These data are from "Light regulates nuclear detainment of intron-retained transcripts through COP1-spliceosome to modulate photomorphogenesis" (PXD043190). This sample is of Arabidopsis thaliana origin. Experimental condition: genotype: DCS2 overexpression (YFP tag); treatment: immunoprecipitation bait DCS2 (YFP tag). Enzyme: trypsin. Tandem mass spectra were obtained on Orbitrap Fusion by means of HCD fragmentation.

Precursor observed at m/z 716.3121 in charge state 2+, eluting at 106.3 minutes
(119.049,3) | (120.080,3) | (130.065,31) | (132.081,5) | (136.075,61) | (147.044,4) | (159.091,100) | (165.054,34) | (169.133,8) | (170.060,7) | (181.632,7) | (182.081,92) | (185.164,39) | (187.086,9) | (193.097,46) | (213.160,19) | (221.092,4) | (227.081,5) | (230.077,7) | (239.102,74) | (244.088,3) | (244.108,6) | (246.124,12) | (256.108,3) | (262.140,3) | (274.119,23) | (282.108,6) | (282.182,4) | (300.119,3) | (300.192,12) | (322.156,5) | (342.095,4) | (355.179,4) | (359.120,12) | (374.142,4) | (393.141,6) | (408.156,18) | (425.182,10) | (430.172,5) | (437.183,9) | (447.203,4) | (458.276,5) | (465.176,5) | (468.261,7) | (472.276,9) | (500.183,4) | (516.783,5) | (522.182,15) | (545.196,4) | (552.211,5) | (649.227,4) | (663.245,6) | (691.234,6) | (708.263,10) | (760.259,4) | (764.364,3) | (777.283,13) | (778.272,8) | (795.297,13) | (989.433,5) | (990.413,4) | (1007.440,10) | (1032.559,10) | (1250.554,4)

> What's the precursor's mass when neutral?
1430.610 Da, the result of (m/z minus 1.00728) times 2.

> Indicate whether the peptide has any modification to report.
None to report.

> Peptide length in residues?
It contains 11 residues.

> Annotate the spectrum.
136.08 is immonium Y; 159.09 is immonium W; 182.08 is y1; 185.16 is a2; 213.16 is b2; 221.09 is y2-H2O; 230.08 is int DN; 239.10 is y2; 244.11 is int WG; 246.12 is int SW-CO; 256.11 is int SW-H2O; 274.12 is int SW; 282.18 is b3-H2O; 300.19 is b3; 359.12 is int DNE; 393.14 is int YDN; 425.18 is y3; 430.17 is int NEW; 437.18 is int SWY; 465.18 is int WYD; 468.26 is b4-H2O; 522.18 is int YDNE; 545.20 is int DNEW; 552.21 is int SWYD; 764.36 is b6; 989.43 is b8-H2O; 990.41 is b8-NH3; 1007.44 is b8; 1250.55 is b10

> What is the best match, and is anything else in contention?
LVSWYDNEWGY, 99%

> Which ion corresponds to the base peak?
m/z 159.091: immonium W, the immonium ion of tryptophan.

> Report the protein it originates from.
Glyceraldehyde-3-phosphate dehydrogenase GAPC2, cytosolic (GAPC2, Q9FX54), residues 314 to 324 (not unique: other genes encoding it, 11).

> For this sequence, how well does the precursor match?
Using the theoretical m/z of 716.3144, one obtains an error of -3.2 ppm.